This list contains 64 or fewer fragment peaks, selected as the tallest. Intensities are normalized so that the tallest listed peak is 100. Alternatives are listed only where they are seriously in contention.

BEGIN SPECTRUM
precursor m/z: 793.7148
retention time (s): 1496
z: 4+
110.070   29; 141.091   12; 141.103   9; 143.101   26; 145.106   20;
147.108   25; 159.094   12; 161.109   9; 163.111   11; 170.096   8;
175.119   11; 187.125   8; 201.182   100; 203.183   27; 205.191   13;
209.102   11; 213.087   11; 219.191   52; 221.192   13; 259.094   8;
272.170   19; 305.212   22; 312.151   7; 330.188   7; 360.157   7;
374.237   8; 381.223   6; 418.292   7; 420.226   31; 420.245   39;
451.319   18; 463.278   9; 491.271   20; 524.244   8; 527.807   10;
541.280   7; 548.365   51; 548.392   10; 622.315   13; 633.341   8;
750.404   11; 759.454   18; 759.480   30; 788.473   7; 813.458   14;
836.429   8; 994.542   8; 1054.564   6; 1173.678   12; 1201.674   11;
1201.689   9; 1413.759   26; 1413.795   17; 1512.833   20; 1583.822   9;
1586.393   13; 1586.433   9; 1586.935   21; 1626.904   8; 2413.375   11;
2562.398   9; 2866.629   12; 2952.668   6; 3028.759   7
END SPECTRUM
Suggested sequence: [iTRAQ8plex]-DAMK[iTRAQ8plex]FPDVIHAFK[iTRAQ8plex]PNPK[iTRAQ8plex] (near certain, 99%)
PTMs: an iTRAQ 8-plex tag on the N-terminus, an iTRAQ 8-plex tag on K4, an iTRAQ 8-plex tag on K13 and an iTRAQ 8-plex tag on K17
Elemental formula: C119[13C]28H235N35[15N]4O35S
Matched intensity: 32%
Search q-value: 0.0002
Protein's organism: Arachis hypogaea
Precursor neutral mass: 3170.830 Da
Order taken from the database: P6-D7, H10-K13, P14-N15
Fragment matches: 110.070 -> imm. H | 305.212 -> tag ion | 312.151 -> internal PDV | 420.245 -> b1 | 451.319 -> y1 | 463.278 -> a2 | 491.271 -> b2 | 527.807 -> b4(2+) | 548.365 -> y2 | 622.315 -> b3 | 759.454 -> y4 | 788.473 -> internal HAFK[iTRAQ8plex] | 813.458 -> b9(2+) | 1173.678 -> a5 | 1201.689 -> b5 | 1413.759 -> b7 | 1512.833 -> b8 | 2413.375 -> b13

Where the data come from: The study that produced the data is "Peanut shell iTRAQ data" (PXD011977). Sample organism: Arachis hypogaea. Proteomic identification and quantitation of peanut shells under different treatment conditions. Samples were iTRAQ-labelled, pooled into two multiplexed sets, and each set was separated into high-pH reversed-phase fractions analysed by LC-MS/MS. Experimental condition: run type: fraction series; material: shell; extract: high-pH reversed-phase peptide fraction; itraq channels: mixed treatment conditions. Digestion was done with trypsin. Acquired on TripleTOF 5600.